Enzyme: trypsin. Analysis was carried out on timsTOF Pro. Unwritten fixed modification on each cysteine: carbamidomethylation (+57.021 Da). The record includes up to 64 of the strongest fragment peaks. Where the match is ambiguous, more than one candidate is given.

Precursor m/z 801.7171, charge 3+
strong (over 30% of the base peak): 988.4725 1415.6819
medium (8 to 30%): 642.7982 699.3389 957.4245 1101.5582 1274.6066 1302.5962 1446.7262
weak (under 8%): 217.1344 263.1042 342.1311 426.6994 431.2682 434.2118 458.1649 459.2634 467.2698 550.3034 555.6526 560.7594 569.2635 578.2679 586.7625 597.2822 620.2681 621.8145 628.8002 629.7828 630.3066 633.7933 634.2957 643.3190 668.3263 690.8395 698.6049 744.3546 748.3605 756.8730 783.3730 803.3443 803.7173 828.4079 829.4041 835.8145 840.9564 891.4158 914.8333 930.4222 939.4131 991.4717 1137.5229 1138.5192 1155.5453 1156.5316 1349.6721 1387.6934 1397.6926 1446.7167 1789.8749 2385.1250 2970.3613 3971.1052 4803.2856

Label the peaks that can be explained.
y4 (597.2822) | y5 +F (744.3546) | y6 +F (891.4158) | y7 +P (988.4725) | y8 +L (1101.5582) | y10 +TF (1349.6721) | y11 +P (1446.7262) | b9 (957.4245) | b11²⁺ +PT (578.2679) | b12 +F (1302.5962) | b13 +L (1415.6819) | b14²⁺ +P (756.8730) | b8-H2O²⁺ (426.6994) | b9-H2O (939.4131) | b11-H2O (1137.5229) | b11-H2O²⁺ (569.2635) | b12-H2O²⁺ (642.7982) | b13-H2O²⁺ (699.3389) | b14-NH3²⁺ (748.3605) | a12 (1274.6066) | a13 (1387.6934) | int PDE (342.1311) | int PTFL (459.2634)

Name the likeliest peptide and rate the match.
#1 GRLPDEDSSPTFLPFFCYVR, near certain

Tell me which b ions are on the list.
b9, b11, b12, b13 and b14.

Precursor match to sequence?
Calculated m/z: 801.7194; error: -2.9 ppm.